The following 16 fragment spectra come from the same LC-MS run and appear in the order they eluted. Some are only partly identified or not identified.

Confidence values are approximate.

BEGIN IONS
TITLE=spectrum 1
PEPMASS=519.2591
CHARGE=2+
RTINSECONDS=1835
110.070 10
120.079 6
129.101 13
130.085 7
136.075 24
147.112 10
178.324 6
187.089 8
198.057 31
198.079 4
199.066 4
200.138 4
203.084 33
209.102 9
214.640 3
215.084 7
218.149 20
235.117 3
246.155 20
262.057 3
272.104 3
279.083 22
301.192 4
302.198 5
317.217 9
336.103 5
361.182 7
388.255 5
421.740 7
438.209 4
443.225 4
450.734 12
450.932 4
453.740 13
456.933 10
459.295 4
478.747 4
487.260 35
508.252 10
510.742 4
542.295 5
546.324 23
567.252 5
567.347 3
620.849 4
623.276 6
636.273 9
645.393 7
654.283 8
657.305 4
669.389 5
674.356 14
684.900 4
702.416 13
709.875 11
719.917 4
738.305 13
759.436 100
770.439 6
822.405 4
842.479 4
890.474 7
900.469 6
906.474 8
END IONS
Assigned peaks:
- y1, 147.112
- y2, 218.149
- y3, 317.217
- y4, 388.255
- y5, 459.295
- y6, 546.324
- y7, 645.393
- y8, 702.416
- y9, 759.436
- y10, 906.474
- y10^2, 453.740
- b2, 279.083
- b3, 336.103
- y1-H2O, 129.101
- y1-NH3, 130.085
- y2-H2O, 200.138
- y10-CH4SO^2, 421.740
- b2-CH4SO, 215.084
- b3-CH4SO, 272.104
- b8-CH4SO, 657.305
- parent-CH4SO^2, 487.260
- parent-NH3^2, 510.742
Interpretation: MM(ox)GGVSAAVAK [85%]; else M(ox)MGGVSAAVAK [10%]
Elemental formula: C42H76N12O14S2; Calculated mass: 1036.5045 Da; Mass error: -0.9 ppm; Backbone bonds with an ion: 10 of 10; Neutral mass: 1036.504 Da; Order not fixed by the main ion series: none

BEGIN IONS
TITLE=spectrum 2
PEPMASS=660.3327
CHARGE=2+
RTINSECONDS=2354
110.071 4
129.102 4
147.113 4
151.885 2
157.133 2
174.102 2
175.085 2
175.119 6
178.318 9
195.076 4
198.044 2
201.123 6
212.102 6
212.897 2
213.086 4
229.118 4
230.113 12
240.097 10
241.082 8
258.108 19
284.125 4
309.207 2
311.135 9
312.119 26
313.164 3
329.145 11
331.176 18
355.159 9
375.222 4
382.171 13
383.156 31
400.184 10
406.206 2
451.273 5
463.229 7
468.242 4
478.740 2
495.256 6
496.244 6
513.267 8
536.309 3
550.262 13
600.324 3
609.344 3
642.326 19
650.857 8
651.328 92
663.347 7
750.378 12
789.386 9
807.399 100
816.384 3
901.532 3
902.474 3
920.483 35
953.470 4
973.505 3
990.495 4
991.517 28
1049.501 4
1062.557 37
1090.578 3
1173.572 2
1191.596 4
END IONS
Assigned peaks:
- y1, 147.113
- y3, 406.206
- y4, 463.229
- y5, 550.262
- y6, 663.347
- y7, 750.378
- y8, 807.399
- y9, 920.483
- y10, 991.517
- y11, 1062.557
- y12, 1191.596
- b2, 258.108
- b3, 329.145
- b4, 400.184
- b5, 513.267
- y1-H2O, 129.102
- y2-H2O, 331.176
- y8-H2O, 789.386
- y9-H2O, 902.474
- y10-H2O, 973.505
- b2-H2O, 240.097
- b2-NH3, 241.082
- b3-H2O, 311.135
- b3-NH3, 312.119
- b4-H2O, 382.171
- b4-NH3, 383.156
- b5-H2O, 495.256
- b5-NH3, 496.244
- b11-H2O, 953.470
- a2, 230.113
- parent-H2O^2, 651.328
- internal SL, 201.123
Interpretation: QEAAIGSLSGGW(ox)K [75%]
Neutral mass: 1318.651 Da

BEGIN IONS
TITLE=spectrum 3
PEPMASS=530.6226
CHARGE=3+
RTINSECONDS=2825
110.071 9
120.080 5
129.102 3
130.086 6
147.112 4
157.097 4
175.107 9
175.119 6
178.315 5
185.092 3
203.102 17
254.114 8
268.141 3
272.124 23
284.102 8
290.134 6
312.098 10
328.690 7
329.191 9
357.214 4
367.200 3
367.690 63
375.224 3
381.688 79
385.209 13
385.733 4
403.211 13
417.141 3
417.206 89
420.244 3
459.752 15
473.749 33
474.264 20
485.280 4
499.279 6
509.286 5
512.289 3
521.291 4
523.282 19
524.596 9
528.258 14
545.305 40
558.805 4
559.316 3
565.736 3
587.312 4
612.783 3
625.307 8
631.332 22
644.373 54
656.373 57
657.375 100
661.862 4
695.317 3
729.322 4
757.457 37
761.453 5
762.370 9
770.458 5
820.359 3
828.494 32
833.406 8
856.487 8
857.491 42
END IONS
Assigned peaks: no assignments
Interpretation: not identified
Neutral mass: 1588.846 Da

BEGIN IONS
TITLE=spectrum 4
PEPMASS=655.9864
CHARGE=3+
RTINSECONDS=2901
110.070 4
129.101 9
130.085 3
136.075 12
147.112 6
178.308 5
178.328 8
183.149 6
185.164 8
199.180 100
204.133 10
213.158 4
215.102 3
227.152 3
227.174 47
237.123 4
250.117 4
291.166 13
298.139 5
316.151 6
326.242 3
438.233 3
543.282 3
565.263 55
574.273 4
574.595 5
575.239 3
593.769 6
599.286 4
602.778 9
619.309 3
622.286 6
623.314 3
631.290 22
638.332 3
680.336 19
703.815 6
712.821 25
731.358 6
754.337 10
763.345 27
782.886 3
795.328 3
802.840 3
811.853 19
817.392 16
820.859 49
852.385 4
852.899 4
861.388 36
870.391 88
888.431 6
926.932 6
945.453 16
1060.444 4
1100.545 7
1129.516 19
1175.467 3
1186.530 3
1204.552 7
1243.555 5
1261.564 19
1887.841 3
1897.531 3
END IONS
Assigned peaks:
- y1, 147.112
- y2, 204.133
- y3, 291.166
- y4, 438.233
- y7, 623.314
- y8, 680.336
- y9, 817.392
- y10, 888.431
- y11, 945.453
- y12^2, 574.273
- y13, 1204.552
- y13^2, 602.778
- y14, 1261.564
- y14^2, 631.290
- y15^2, 712.821
- y16^2, 763.345
- y17^2, 820.859
- y18^2, 870.391
- y19^2, 926.932
- b2, 227.174
- b3, 326.242
- y1-H2O, 129.101
- y1-NH3, 130.085
- y12-H2O, 1129.516
- y12-H2O^2, 565.263
- y13-H2O, 1186.530
- y13-H2O^2, 593.769
- y14-H2O, 1243.555
- y14-H2O^2, 622.286
- y15-H2O^2, 703.815
- y16-H2O^2, 754.337
- y17-H2O^2, 811.853
- y18-H2O^2, 861.388
- a2, 199.180
- internal IV-CO, 185.164
- internal IV, 213.158
- internal VD, 215.102
- internal VDT-H2O, 298.139
- internal VDT, 316.151
- H immonium, 110.070
- Y immonium, 136.075
Interpretation: IIVDTYGGW(ox)GAHGGGAFSGK [90%]
Elemental formula: C89H128N24O27; Calculated mass: 1964.9381 Da; Mass error: -0.4 ppm; Backbone bonds with an ion: 17 of 19; Neutral mass: 1964.937 Da; Order not fixed by the main ion series: G14-A16

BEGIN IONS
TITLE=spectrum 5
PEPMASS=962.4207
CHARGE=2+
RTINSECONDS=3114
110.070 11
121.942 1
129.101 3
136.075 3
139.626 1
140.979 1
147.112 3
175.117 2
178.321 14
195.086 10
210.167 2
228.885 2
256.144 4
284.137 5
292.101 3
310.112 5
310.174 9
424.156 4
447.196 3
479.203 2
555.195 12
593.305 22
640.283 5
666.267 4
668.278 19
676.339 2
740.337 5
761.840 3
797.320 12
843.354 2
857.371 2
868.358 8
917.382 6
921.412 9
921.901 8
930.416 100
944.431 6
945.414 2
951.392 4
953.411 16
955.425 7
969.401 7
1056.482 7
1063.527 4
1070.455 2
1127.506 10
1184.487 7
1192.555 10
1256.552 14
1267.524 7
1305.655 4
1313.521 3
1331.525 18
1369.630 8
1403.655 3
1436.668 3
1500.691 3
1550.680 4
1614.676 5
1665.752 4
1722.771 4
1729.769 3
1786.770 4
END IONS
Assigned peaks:
- y1, 147.112
- y2, 310.174
- y4, 593.305
- y5, 740.337
- y7, 955.425
- y8, 1056.482
- y9, 1127.506
- y10, 1256.552
- y11, 1369.630
- y12, 1500.691
- y14, 1729.769
- y15, 1786.770
- b2, 195.086
- b3, 310.112
- b4, 424.156
- b5, 555.195
- b6, 668.278
- b7, 797.320
- b8, 868.358
- b9, 969.401
- b10, 1070.455
- b11, 1184.487
- b12, 1331.525
- b12^2, 666.267
- b14, 1614.676
- y1-H2O, 129.101
- y5-CH4SO, 676.339
- y10-CH4SO, 1192.555
- y14-CH4SO, 1665.752
- y15-CH4SO, 1722.771
- b3-H2O, 292.101
- b9-H2O, 951.392
- b12-CH4SO, 1267.524
- b12-H2O, 1313.521
- a6, 640.283
- parent-CH4SO^2, 930.416
- parent-H2O^2, 953.411
- internal PW-CO, 256.144
- internal PW, 284.137
- H immonium, 110.070
- Y immonium, 136.075
Interpretation: HGDNMIEATTNM(ox)PWYK [99%]
Elemental formula: C83H122N22O27S2; Calculated mass: 1922.8291 Da; Mass error: -1.2 ppm; Backbone bonds with an ion: 14 of 15; Neutral mass: 1922.827 Da; Order not fixed by the main ion series: P13-W14

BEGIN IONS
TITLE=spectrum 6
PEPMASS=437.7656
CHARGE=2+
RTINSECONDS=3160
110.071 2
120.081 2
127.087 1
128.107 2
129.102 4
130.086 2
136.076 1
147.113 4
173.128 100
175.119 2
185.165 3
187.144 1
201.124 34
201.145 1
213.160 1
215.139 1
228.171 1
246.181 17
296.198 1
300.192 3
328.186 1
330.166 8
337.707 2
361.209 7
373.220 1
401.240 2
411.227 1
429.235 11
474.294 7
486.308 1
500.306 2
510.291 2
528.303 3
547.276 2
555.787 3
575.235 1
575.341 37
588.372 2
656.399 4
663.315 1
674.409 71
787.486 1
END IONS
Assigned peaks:
- y1, 147.113
- y2, 246.181
- y3, 361.209
- y4, 474.294
- y5, 575.341
- y6, 674.409
- y6^2, 337.707
- y7, 787.486
- b2, 201.124
- b3, 300.192
- b4, 401.240
- y1-H2O, 129.102
- y1-NH3, 130.086
- y2-H2O, 228.171
- y6-H2O, 656.399
- a2, 173.128
- internal LV-CO, 185.165
- internal TL-CO, 187.144
- internal LV, 213.160
- internal TL, 215.139
- internal LDV, 328.186
- internal TLD, 330.166
- internal VTLD, 429.235
Interpretation: SLVTLDVK [95%]; else SIVTLDVK [5%]
Elemental formula: C39H71N9O13; Calculated mass: 873.5171 Da; Mass error: -0.6 ppm; Backbone bonds with an ion: 7 of 7; Neutral mass: 873.517 Da; Order not fixed by the main ion series: none

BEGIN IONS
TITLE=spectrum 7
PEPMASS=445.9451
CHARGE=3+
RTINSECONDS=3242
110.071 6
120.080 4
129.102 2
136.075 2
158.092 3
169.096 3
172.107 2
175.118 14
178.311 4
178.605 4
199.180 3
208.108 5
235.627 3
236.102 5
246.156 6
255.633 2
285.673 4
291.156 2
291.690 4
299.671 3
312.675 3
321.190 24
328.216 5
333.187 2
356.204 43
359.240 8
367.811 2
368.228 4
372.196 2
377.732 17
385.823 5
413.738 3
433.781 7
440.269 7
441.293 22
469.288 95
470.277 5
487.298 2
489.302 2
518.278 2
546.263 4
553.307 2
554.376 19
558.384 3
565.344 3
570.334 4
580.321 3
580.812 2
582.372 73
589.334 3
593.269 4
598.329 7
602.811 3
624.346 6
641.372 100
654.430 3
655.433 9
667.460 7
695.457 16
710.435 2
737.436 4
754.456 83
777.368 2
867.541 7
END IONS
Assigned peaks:
- y1, 175.118
- y2, 246.156
- y3, 359.240
- y4, 487.298
- y5, 570.334
- y5^2, 285.673
- y6, 641.372
- y6^2, 321.190
- y7, 754.456
- y7^2, 377.732
- y8, 867.541
- b3, 356.204
- b3^2, 178.605
- b4, 469.288
- b5, 582.372
- b5^2, 291.690
- b6, 695.457
- b9^2, 489.302
- y1-NH3, 158.092
- y5-NH3, 553.307
- y6-NH3, 624.346
- y6-NH3^2, 312.675
- y7-NH3, 737.436
- b5-NH3, 565.344
- a4, 441.293
- a5, 554.376
- a6, 667.460
- parent-NH3^3, 440.269
Interpretation: RAQLLLAT(-h2o)QLAR [90%]
Elemental formula: C59H106N20O15; Calculated mass: 1334.8147 Da; Mass error: -0.9 ppm; Backbone bonds with an ion: 9 of 11; Neutral mass: 1334.813 Da; Order not fixed by the main ion series: R1-Q3

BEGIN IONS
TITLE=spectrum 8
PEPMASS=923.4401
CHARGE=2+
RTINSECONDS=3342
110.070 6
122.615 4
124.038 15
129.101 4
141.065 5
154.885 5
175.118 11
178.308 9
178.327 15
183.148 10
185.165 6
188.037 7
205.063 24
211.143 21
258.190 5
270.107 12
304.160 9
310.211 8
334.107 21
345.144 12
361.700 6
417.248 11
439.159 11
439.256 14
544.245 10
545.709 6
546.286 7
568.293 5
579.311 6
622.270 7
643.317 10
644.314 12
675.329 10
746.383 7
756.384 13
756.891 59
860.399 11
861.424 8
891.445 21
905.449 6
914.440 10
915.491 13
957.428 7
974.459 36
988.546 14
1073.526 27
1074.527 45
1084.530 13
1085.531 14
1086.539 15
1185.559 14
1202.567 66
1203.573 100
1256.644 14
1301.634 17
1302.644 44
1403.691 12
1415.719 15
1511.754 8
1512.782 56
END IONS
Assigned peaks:
- y1, 175.118
- y2, 304.160
- y3, 417.248
- y4, 546.286
- y5, 675.329
- y7, 860.399
- y8, 974.459
- y9, 1073.526
- y10, 1202.567
- y11, 1301.634
- y13, 1511.754
- y13^2, 756.384
- b2, 205.063
- b3, 334.107
- b5, 544.245
- b6, 643.317
- y8-NH3, 957.428
- y10-NH3, 1185.559
- b2-CH4SO, 141.065
- b3-CH4SO, 270.107
- b6-CH4SO, 579.311
- parent-NH3^2, 914.440
- internal PLV, 310.211
- internal EPLV, 439.256
- b6 iso1, 644.314
- y13^2 iso1, 756.891
- y9 iso1, 1074.527
- y10 iso1, 1203.573
- y11 iso1, 1302.644
Interpretation: GM(ox)EPLVEVNNAEELER picked at isotope +1 [99%]
Elemental formula: C76H125N21O30S; Calculated mass: 1843.8622 Da; Backbone bonds with an ion: 12 of 15; Neutral mass: 1844.866 Da (M+1 peak); Order not fixed by the main ion series: G1-M2, P4-L5, N10-A11

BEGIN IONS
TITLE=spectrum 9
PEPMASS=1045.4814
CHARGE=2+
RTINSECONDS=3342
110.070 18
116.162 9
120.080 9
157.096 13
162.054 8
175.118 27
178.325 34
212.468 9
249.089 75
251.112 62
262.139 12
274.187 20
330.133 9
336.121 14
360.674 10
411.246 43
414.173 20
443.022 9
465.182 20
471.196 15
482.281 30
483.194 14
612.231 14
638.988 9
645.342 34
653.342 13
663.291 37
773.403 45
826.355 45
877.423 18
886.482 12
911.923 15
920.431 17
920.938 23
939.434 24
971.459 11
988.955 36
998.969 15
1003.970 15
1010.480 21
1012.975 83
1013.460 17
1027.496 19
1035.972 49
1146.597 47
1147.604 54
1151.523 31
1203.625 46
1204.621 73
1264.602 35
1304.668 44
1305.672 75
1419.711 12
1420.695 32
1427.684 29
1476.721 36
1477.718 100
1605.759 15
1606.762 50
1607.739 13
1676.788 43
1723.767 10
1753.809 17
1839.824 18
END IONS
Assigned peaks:
- y1, 175.118
- y2, 274.187
- y3, 411.246
- y4, 482.281
- y5, 645.342
- y6, 773.403
- y7, 886.482
- y9, 1146.597
- y10, 1203.625
- y11, 1304.668
- y13, 1476.721
- y14, 1605.759
- y16^2, 920.431
- b2, 249.089
- b3, 336.121
- b4, 483.194
- b5, 612.231
- y16-NH3^2, 911.923
- b4-H2O, 465.182
- H immonium, 110.070
- F immonium, 120.080
- y16^2 iso1, 920.938
- y9 iso1, 1147.604
- y10 iso1, 1204.621
- y11 iso1, 1305.672
- y13 iso1, 1477.718
- y14 iso1, 1606.762
Interpretation: M(ox)TSFEGDTGPYLQYAHVR picked at isotope +2 [99%]
Elemental formula: C92H134N24O30S; Calculated mass: 2086.9418 Da; Backbone bonds with an ion: 14 of 17; Neutral mass: 2088.948 Da (M+2 peak); Order not fixed by the main ion series: M1-T2, G6-D7, P10-Y11

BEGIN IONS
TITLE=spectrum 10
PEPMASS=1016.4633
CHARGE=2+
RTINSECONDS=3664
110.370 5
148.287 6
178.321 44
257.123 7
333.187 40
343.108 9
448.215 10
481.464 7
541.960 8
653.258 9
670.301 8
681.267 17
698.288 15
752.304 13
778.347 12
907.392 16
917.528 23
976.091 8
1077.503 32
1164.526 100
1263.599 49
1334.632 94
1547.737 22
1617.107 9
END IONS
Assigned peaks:
- y3, 333.187
- y4, 448.215
- y7, 778.347
- y8, 907.392
- y10, 1077.503
- y11, 1164.526
- y12, 1263.599
- y13, 1334.632
- y16, 1547.737
- b3, 257.123
- b7, 698.288
- b7-NH3, 681.267
- b8-NH3, 752.304
- internal NC(nem), 343.108
Interpretation: AANC(nem)GGVAVSGLEMAQN(deam)SAR [98%]
Elemental formula: C81H134N26O31S2; Calculated mass: 2030.9150 Da; Mass error: -1.4 ppm; Backbone bonds with an ion: 10 of 19; Neutral mass: 2030.912 Da; Order not fixed by the main ion series: A1-N3, G5-V7, G11-L12, M14-Q16, S18-R20

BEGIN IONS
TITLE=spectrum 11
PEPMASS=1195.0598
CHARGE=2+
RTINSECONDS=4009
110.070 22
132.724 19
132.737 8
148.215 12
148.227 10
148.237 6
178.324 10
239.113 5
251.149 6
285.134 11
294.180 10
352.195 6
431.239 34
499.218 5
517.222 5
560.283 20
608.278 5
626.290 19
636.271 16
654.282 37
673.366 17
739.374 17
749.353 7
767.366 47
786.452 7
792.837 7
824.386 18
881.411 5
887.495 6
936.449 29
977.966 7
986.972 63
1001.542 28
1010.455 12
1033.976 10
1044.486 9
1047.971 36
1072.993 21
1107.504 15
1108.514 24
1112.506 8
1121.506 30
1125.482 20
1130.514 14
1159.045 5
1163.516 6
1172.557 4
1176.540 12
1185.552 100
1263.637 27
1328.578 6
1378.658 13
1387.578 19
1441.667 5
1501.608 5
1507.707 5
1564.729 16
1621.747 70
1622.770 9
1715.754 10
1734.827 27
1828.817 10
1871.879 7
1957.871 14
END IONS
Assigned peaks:
- y2, 294.180
- y3, 431.239
- y4, 560.283
- y5, 673.366
- y6, 786.452
- y7, 887.495
- y8, 1001.542
- y10, 1263.637
- y11, 1378.658
- y12, 1507.707
- y13, 1564.729
- y14, 1621.747
- y15, 1734.827
- y16, 1871.879
- y16^2, 936.449
- y17^2, 986.972
- y18^2, 1044.486
- y19^2, 1072.993
- y20^2, 1108.514
- y21^2, 1159.045
- b6, 517.222
- b7, 654.282
- b8, 767.366
- b9, 824.386
- b10, 881.411
- b11, 1010.455
- b12, 1125.482
- b14, 1387.578
- b15, 1501.608
- b17, 1715.754
- b18, 1828.817
- b19, 1957.871
- b20^2, 1047.971
- b21^2, 1121.506
- y17-H2O^2, 977.966
- b6-H2O, 499.218
- b7-H2O, 636.271
- b8-H2O, 749.353
- b16-H2O^2, 792.837
- b21-H2O^2, 1112.506
- a7, 626.290
- a8, 739.374
- parent-H2O^2, 1185.552
- internal TH, 239.113
- internal HL, 251.149
- internal HF, 285.134
- internal THL, 352.195
- H immonium, 110.070
Interpretation: ATAGDTHLGGEDFDNTLLEHFK picked at isotope +1 [99%]
Elemental formula: C104H154N28O37; Calculated mass: 2387.1030 Da; Backbone bonds with an ion: 20 of 21; Neutral mass: 2388.105 Da (M+1 peak); Order not fixed by the main ion series: F13-D14

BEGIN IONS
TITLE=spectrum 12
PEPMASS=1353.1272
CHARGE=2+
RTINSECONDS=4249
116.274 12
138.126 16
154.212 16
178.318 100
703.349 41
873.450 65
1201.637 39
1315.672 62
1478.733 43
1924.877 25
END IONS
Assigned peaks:
- y7, 703.349
- y9, 873.450
- y13, 1201.637
- y14, 1315.672
- y15, 1478.733
- y18, 1924.877
Interpretation: YTQSNSVC(nem)FAYNGGTIGLGAGQQSR picked at isotope +1 [90%]
Elemental formula: C115H174N34O40S; Calculated mass: 2703.2347 Da; Backbone bonds with an ion: 6 of 24; Neutral mass: 2704.240 Da (M+1 peak); Order not fixed by the main ion series: Y1-V7, C8-A10, G13-I16, G17-L18, G19-R25

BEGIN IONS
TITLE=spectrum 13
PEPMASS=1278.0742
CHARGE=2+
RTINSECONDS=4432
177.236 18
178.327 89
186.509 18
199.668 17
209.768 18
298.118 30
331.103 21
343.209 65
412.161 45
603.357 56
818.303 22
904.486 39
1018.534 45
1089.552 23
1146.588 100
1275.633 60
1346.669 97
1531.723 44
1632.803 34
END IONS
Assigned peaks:
- y3, 343.209
- y5, 603.357
- y8, 904.486
- y9, 1018.534
- y10, 1089.552
- y11, 1146.588
- y12, 1275.633
- y13, 1346.669
- y15, 1531.723
- y16, 1632.803
- b2-H2O, 298.118
- b3-H2O, 412.161
- b7-H2O, 818.303
Interpretation: EWNFDGSSTGQAEGANSDVFLRPA [90%]
Elemental formula: C110H159N31O40; Calculated mass: 2554.1361 Da; Mass error: -0.9 ppm; Backbone bonds with an ion: 10 of 23; Neutral mass: 2554.134 Da; Order not fixed by the main ion series: E1-S8, G10-Q11, S17-V19, F20-L21, R22-A24

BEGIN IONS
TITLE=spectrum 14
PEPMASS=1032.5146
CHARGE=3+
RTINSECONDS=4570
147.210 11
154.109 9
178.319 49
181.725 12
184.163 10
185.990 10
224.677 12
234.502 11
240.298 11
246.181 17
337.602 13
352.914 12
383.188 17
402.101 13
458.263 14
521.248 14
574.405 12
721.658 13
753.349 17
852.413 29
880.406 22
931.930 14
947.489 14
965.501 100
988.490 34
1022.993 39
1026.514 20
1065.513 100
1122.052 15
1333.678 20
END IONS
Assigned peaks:
- y2, 246.181
- y4, 458.263
- y9, 988.490
- y12, 1333.678
- y20^2, 1065.513
- y21^2, 1122.052
- b7, 753.349
- b8, 852.413
- b9, 965.501
- b5-H2O, 521.248
- b9-H2O, 947.489
- parent-NH3^3, 1026.514
Interpretation: HSNSLVDVLPPEADSSITMLGSEEKPDVK picked at isotope +1 [90%]
Elemental formula: C132H216N34O49S; Calculated mass: 3093.5176 Da; Backbone bonds with an ion: 7 of 28; Neutral mass: 3094.522 Da (M+1 peak); Order not fixed by the main ion series: H1-D7, P10-I17, T18-L20, G21-K25, P26-D27, V28-K29

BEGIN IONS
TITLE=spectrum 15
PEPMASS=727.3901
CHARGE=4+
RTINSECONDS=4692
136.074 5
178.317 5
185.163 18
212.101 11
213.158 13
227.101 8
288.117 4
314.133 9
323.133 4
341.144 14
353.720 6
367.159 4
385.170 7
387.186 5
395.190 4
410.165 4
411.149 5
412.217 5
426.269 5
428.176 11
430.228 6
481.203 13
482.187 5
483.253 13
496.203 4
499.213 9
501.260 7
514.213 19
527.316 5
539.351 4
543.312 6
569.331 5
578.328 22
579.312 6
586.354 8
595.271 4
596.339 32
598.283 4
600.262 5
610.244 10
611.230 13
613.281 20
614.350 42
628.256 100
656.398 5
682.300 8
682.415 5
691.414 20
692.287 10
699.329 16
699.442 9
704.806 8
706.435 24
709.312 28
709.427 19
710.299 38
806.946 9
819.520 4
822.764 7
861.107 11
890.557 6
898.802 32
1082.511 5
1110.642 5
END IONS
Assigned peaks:
- y6, 706.435
- y6^2, 353.720
- y7, 819.520
- y8, 890.557
- y9^2, 527.316
- y10, 1110.642
- y14^2, 806.946
- y23^3, 822.764
- y24^3, 861.107
- y25^3, 898.802
- b2, 213.158
- a2, 185.163
- Y immonium, 136.074
Interpretation: IVLDSGDGVTHTVPIYEGYALPHAILR [90%]
Elemental formula: C133H208N34O39; Calculated mass: 2905.5338 Da; Mass error: -0.9 ppm; Backbone bonds with an ion: 9 of 26; Neutral mass: 2905.531 Da; Order not fixed by the main ion series: I1-V2, S5-V13, P14-E17, P22-R27

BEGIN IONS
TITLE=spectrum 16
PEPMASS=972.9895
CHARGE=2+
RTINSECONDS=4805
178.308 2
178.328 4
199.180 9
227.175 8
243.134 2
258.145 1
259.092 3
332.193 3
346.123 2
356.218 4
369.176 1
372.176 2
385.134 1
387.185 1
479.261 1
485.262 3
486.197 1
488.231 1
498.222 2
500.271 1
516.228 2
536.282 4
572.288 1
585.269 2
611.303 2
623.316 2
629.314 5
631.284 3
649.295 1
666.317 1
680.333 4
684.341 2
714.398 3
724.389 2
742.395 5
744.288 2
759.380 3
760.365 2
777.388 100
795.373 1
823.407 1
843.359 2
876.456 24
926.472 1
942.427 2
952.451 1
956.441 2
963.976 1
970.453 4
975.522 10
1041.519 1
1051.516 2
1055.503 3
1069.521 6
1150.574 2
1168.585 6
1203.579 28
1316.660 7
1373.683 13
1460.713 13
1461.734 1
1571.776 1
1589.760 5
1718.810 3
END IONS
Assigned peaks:
- y3, 332.193
- y4, 479.261
- y5, 536.282
- y6, 623.316
- y7, 680.333
- y8, 777.388
- y9, 876.456
- y10, 975.522
- y11, 1203.579
- y12, 1316.660
- y13, 1373.683
- y14, 1460.713
- y15, 1589.760
- y15^2, 795.373
- y16, 1718.810
- b2, 227.175
- b3, 356.218
- b4, 485.262
- b5, 572.288
- b6, 629.314
- b7, 742.395
- b8, 970.453
- b9, 1069.521
- b10, 1168.585
- y2-NH3, 258.145
- y8-H2O, 759.380
- y8-NH3, 760.365
- b6-H2O, 611.303
- b7-H2O, 724.389
- b8-H2O, 952.451
- b9-H2O, 1051.516
- b10-H2O, 1150.574
- a2, 199.180
- a7, 714.398
- a9, 1041.519
- parent-H2O^2, 963.976
- internal LE, 243.134
- internal EE, 259.092
- internal EES, 346.123
- internal LEE, 372.176
- internal ESGL, 387.185
Interpretation: LLEESGLC(nem)VVPGSGFGQK [99%]
Elemental formula: C86H137N21O28S; Calculated mass: 1943.9663 Da; Mass error: -0.9 ppm; Backbone bonds with an ion: 14 of 17; Neutral mass: 1943.964 Da; Order not fixed by the main ion series: G16-K18

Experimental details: Species in the dataset: Yarrowia lipolytica and Rhodotorula toruloides. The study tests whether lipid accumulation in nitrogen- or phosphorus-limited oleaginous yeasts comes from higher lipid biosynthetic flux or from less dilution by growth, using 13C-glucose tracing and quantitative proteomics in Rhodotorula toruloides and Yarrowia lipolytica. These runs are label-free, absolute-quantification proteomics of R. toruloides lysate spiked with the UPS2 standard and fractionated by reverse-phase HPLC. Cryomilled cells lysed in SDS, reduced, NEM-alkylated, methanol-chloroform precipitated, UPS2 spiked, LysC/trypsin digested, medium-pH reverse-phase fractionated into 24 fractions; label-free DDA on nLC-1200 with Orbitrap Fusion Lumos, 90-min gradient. Recorded for this sample: strain: IFO0880; material: cells; method: label-free data-dependent acquisition, Orbitrap Fusion Lumos. The protein sample was treated with trypsin for digestion. Frag. method: HCD.